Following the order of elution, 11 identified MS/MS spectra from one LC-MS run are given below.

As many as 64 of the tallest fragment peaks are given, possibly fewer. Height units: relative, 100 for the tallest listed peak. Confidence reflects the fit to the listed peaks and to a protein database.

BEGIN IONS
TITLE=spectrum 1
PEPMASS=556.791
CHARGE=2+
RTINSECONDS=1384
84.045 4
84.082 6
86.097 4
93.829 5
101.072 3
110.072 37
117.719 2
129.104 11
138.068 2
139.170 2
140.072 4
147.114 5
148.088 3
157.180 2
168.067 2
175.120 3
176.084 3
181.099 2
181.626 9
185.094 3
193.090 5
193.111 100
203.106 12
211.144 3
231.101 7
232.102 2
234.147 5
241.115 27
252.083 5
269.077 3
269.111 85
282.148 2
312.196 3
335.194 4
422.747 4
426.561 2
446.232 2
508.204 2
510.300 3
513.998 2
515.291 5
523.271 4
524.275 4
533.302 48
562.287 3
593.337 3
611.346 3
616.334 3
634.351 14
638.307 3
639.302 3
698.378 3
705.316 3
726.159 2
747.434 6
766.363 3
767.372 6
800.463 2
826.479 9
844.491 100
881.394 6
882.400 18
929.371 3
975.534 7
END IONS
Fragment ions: 147.114 [y1] | 234.147 [y2] | 335.194 [y3] | 533.302 [y5] | 634.351 [y6] | 747.434 [y7] | 844.491 [y8] | 422.747 [y8^2+] | 975.534 [y9] | 269.111 [b2] | 129.104 [y1-H2O] | 515.291 [y5-H2O] | 616.334 [y6-H2O] | 826.479 [y8-H2O] | 562.287 [b5-H2O] | 241.115 [a2] | 185.094 [internal TT-H2O] | 203.106 [internal TT] | 312.196 [internal PLT] | 510.300 [internal PLTPT] | 611.346 [internal PLTPTT] | 84.082 [K-NH3 immonium] | 86.097 [L/I immonium] | 110.072 [H immonium]
Rank 1: HMPLTPTTSK (confidence 0.99)
Monoisotopic mass: 1111.5696 Da; Intensity explained: 63%

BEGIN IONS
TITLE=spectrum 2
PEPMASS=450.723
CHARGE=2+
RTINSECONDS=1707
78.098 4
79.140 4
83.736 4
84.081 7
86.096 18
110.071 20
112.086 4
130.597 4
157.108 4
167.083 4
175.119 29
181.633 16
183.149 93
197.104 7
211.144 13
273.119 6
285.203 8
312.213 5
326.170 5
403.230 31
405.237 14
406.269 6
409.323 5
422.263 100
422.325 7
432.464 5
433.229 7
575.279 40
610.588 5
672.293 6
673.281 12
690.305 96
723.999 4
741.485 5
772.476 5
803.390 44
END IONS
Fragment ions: 175.119 [y1] | 403.230 [y3] | 575.279 [y5] | 690.305 [y6] | 803.390 [y7] | 211.144 [b2] | 326.170 [b3] | 157.108 [y1-H2O] | 273.119 [y2-NH3] | 672.293 [y6-H2O] | 673.281 [y6-NH3] | 183.149 [a2] | 86.096 [L/I immonium] | 112.086 [R-NH3 immonium]
Rank 1: PLN[+0.9840]GDLDR (confidence 0.99)
Monoisotopic mass: 899.4349 Da; Intensity explained: 62%

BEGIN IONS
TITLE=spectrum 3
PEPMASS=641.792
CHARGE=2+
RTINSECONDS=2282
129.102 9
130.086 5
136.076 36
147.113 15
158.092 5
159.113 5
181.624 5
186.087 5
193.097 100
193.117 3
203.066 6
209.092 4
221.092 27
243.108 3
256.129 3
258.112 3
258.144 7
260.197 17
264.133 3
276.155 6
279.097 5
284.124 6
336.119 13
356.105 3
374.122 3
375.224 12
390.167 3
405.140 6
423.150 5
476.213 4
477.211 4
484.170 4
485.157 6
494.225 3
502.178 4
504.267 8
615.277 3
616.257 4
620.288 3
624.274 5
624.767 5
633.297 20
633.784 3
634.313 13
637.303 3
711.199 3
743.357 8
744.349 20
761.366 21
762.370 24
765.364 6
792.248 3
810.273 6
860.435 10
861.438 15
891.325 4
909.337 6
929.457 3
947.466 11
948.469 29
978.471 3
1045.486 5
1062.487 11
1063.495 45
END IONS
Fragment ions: 147.113 [y1] | 260.197 [y2] | 375.224 [y3] | 504.267 [y4] | 761.366 [y6] | 860.435 [y7] | 947.466 [y8] | 1062.487 [y9] | 221.092 [b2] | 336.119 [b3] | 423.150 [b4] | 129.102 [y1-H2O] | 130.086 [y1-NH3] | 743.357 [y6-H2O] | 929.457 [y8-H2O] | 405.140 [b4-H2O] | 193.097 [a2] | 203.066 [internal DS] | 279.097 [internal YD] | 502.178 [internal QEED] | 136.076 [Y immonium]
Rank 1: GYDSVQEEDLK (confidence 0.99)
Monoisotopic mass: 1281.5725 Da; Intensity explained: 51%

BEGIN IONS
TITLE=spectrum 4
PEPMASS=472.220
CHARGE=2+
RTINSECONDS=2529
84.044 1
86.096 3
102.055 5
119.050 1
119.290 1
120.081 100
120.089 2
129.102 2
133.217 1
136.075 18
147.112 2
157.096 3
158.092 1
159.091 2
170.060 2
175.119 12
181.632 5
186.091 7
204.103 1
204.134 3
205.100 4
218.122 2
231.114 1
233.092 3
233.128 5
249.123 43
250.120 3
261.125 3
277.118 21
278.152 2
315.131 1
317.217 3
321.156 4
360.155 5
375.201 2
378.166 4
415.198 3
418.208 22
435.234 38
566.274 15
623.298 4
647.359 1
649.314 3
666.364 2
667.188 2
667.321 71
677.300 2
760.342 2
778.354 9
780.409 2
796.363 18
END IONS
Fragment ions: 175.119 [y1] | 435.234 [y3] | 566.274 [y4] | 667.321 [y5] | 796.363 [y6] | 277.118 [b2] | 378.166 [b3] | 158.092 [y1-NH3] | 321.156 [y2-NH3] | 418.208 [y3-NH3] | 649.314 [y5-H2O] | 778.354 [y6-H2O] | 360.155 [b3-H2O] | 249.123 [a2] | 233.128 [internal PY-CO] | 261.125 [internal PY] | 84.044 [E-H2O immonium] | 102.055 [E immonium] | 120.081 [F immonium] | 136.075 [Y immonium]
Rank 1: FETMPYR (confidence 0.99)
Monoisotopic mass: 942.4269 Da; Intensity explained: 85%

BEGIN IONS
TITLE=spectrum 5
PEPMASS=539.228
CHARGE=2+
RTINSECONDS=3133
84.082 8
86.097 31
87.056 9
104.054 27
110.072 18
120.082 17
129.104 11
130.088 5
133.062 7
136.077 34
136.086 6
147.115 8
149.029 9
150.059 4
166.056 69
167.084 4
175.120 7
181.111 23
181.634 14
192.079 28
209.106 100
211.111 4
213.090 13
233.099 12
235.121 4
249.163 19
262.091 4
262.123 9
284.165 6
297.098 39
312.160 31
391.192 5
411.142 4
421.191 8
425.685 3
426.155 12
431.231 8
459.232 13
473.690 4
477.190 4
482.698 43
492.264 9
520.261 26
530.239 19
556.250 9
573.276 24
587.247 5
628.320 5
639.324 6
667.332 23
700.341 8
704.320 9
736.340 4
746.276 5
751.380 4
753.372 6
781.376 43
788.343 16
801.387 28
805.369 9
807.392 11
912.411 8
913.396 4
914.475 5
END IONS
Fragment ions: 166.056 [y1] | 297.098 [y2] | 411.142 [y3] | 209.106 [b2] | 421.191 [b4] | 520.261 [b5] | 667.332 [b6] | 781.376 [b7] | 391.192 [b7^2+] | 912.411 [b8] | 233.099 [y2-CH4SO] | 805.369 [y7-CH4SO] | 181.111 [a2] | 492.264 [a5] | 213.090 [internal PD] | 235.121 [internal HP] | 262.123 [internal FN] | 312.160 [internal PDV] | 459.232 [internal PDVF] | 573.276 [internal PDVFN] | 704.320 [internal PDVFNM] | 87.056 [N immonium] | 104.054 [M immonium] | 110.072 [H immonium] | 120.082 [F immonium]
Rank 1: AHPDVFNMM[+15.9949] (confidence 0.99)
Monoisotopic mass: 1076.4419 Da; Intensity explained: 57%

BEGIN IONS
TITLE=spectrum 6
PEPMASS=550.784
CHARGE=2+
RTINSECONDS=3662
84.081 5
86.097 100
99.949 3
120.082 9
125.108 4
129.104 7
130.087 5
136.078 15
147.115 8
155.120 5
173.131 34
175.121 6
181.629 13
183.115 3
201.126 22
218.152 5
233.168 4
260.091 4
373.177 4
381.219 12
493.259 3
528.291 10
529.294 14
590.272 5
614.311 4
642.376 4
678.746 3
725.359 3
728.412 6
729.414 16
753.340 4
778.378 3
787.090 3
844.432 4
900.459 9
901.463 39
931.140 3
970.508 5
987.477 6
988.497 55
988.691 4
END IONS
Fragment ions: 147.115 [y1] | 218.152 [y2] | 381.219 [y3] | 528.291 [y4] | 728.412 [y6] | 900.459 [y8] | 201.126 [b2] | 373.177 [b4] | 129.104 [y1-H2O] | 130.087 [y1-NH3] | 183.115 [b2-H2O] | 173.131 [a2] | 260.091 [internal SGD] | 84.081 [K-NH3 immonium] | 86.097 [L/I immonium] | 120.082 [F immonium] | 136.078 [Y immonium]
Rank 1: LSGDSLFYAK (confidence 0.99)
Monoisotopic mass: 1099.5550 Da; Intensity explained: 55%

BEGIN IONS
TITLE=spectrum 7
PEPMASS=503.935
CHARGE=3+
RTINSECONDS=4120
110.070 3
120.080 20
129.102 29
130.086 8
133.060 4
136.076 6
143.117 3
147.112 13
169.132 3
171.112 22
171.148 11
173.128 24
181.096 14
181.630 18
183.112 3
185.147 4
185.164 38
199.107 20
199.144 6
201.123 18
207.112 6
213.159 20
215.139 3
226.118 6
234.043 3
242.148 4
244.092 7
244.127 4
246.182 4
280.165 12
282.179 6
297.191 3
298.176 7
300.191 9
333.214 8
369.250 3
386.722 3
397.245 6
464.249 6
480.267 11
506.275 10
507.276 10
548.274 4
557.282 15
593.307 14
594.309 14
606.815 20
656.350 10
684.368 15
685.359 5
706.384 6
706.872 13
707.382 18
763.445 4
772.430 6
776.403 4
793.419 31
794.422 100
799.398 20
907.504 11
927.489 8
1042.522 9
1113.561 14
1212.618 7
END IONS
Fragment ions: 147.112 [y1] | 246.182 [y2] | 333.214 [y3] | 684.368 [y6] | 799.398 [y7] | 927.489 [y8] | 464.249 [y8^2+] | 1042.522 [y9] | 1113.561 [y10] | 557.282 [y10^2+] | 1212.618 [y11] | 606.815 [y11^2+] | 656.350 [y12^2+] | 706.872 [y13^2+] | 199.107 [b2] | 298.176 [b3] | 397.245 [b4] | 129.102 [y1-H2O] | 130.086 [y1-NH3] | 548.274 [y10-H2O^2+] | 181.096 [b2-H2O] | 280.165 [b3-H2O] | 171.112 [a2] | 369.250 [a4] | 282.179 [internal TVV-H2O] | 300.191 [internal TVV] | 120.080 [F immonium]
Rank 1: PTVVADKDGFFSVK (confidence 0.99)
Monoisotopic mass: 1508.7875 Da; Intensity explained: 42%

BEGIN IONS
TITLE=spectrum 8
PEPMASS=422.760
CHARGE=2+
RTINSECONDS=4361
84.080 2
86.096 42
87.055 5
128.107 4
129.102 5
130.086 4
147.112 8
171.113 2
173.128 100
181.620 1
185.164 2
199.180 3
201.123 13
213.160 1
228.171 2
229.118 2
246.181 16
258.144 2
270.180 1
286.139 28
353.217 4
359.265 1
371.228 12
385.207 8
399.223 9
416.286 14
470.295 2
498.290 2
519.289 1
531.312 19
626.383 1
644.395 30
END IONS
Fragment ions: 147.112 [y1] | 246.181 [y2] | 359.265 [y3] | 416.286 [y4] | 531.312 [y5] | 644.395 [y6] | 201.123 [b2] | 129.102 [y1-H2O] | 130.086 [y1-NH3] | 228.171 [y2-H2O] | 626.383 [y6-H2O] | 173.128 [a2] | 171.113 [internal GL] | 185.164 [internal LV-CO] | 213.160 [internal LV] | 229.118 [internal ID] | 270.180 [internal GLV] | 286.139 [internal IDG] | 385.207 [internal DGLV] | 399.223 [internal LIDG] | 84.080 [K-NH3 immonium] | 86.096 [L/I immonium]
Rank 1: SLIDGLVK (confidence 0.99)
Monoisotopic mass: 843.5066 Da; Intensity explained: 89%

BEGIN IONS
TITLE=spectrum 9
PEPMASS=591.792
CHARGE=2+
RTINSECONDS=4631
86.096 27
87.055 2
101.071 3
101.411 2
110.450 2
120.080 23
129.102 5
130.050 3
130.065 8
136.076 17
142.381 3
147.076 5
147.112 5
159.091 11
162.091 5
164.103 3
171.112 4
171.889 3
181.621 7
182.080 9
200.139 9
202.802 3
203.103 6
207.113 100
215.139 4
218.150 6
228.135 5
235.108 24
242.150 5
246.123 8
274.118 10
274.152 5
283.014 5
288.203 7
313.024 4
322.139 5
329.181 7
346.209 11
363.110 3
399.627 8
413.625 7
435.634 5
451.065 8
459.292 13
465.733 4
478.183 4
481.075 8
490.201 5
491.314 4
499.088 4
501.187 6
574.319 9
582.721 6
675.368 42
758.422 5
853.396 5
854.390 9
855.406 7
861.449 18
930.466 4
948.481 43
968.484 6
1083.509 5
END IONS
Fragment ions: 147.112 [y1] | 218.150 [y2] | 346.209 [y3] | 459.292 [y4] | 574.319 [y5] | 675.368 [y6] | 861.449 [y7] | 948.481 [y8] | 235.108 [b2] | 322.139 [b3] | 129.102 [y1-H2O] | 200.139 [y2-H2O] | 329.181 [y3-NH3] | 930.466 [y8-H2O] | 465.733 [y8-H2O^2+] | 207.113 [a2] | 242.150 [internal LQ] | 246.123 [internal SW-CO] | 274.118 [internal SW] | 86.096 [L/I immonium] | 101.071 [Q immonium] | 120.080 [F immonium] | 159.091 [W immonium]
Rank 1: SFSWTDLQAK (confidence 0.99)
Monoisotopic mass: 1181.5717 Da; Intensity explained: 64%

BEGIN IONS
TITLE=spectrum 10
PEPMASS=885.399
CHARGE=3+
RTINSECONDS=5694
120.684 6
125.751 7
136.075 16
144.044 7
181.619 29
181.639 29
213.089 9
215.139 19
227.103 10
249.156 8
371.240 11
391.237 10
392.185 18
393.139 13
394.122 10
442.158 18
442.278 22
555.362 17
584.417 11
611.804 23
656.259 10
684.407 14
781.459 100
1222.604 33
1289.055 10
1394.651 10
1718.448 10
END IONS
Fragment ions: 215.139 [y2] | 371.240 [y3] | 442.278 [y4] | 555.362 [y5] | 684.407 [y6] | 781.459 [y7] | 391.237 [y7^2+] | 1222.604 [y11] | 611.804 [y11^2+] | 1394.651 [y13] | 392.185 [b3] | 249.156 [a2] | 213.089 [internal DP] | 227.103 [internal PE] | 393.139 [internal YND] | 394.122 [internal DYD] | 442.158 [internal YDY] | 136.075 [Y immonium]
Rank 1: IYDYDVYNDVGDPDNDPELARPV (confidence 0.90)
Monoisotopic mass: 2653.1820 Da; Intensity explained: 75%

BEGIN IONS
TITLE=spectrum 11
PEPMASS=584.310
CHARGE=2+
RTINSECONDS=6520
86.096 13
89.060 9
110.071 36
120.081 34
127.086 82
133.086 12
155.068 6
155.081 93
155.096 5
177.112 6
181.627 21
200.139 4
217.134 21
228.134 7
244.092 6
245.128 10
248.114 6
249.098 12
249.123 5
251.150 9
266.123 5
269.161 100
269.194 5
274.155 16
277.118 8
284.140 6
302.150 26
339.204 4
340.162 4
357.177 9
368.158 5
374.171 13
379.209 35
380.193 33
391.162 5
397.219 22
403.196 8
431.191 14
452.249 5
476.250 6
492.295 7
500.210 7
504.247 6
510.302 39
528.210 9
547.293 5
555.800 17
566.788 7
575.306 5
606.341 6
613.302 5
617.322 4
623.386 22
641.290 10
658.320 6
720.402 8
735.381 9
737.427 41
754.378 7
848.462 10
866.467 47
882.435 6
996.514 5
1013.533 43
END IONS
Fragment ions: 269.161 [y2] | 397.219 [y3] | 510.302 [y4] | 623.386 [y5] | 737.427 [y6] | 866.467 [y7] | 1013.533 [y8] | 555.800 [y9^2+] | 155.081 [b2] | 302.150 [b3] | 431.191 [b4] | 658.320 [b6] | 251.150 [y2-H2O] | 379.209 [y3-H2O] | 380.193 [y3-NH3] | 492.295 [y4-H2O] | 720.402 [y6-NH3] | 848.462 [y7-H2O] | 996.514 [y8-NH3] | 547.293 [y9-NH3^2+] | 284.140 [b3-H2O] | 528.210 [b5-NH3] | 641.290 [b6-NH3] | 754.378 [b7-NH3] | 882.435 [b8-NH3] | 127.086 [a2] | 274.155 [a3] | 403.196 [a4] | 575.306 [prec-H2O^2+] | 200.139 [internal NL-CO] | 217.134 [internal PF-CO] | 228.134 [internal NL] | 244.092 [internal EN] | 245.128 [internal PF] | 249.123 [internal FE-CO] | 266.123 [internal QH] | 277.118 [internal FE] | 357.177 [internal ENL] | 374.171 [internal PFE] | 391.162 [internal FEN] | 504.247 [internal FENL] | 86.096 [L/I immonium] | 110.071 [H immonium] | 120.081 [F immonium]
Rank 1: GPFENLLQHL (confidence 0.99)
Monoisotopic mass: 1166.6084 Da; Intensity explained: 86%

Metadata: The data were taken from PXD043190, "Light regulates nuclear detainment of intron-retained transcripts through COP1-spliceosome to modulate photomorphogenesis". Species: Arabidopsis thaliana. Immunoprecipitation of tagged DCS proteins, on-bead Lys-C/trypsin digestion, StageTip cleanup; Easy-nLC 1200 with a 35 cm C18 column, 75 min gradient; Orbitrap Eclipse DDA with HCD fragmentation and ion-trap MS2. Recorded for this sample: genotype: DCS2 overexpression (YFP tag); treatment: immunoprecipitation bait DCS2 (YFP tag). Protease for the digest: trypsin. The peptide ions were fragmented by HCD.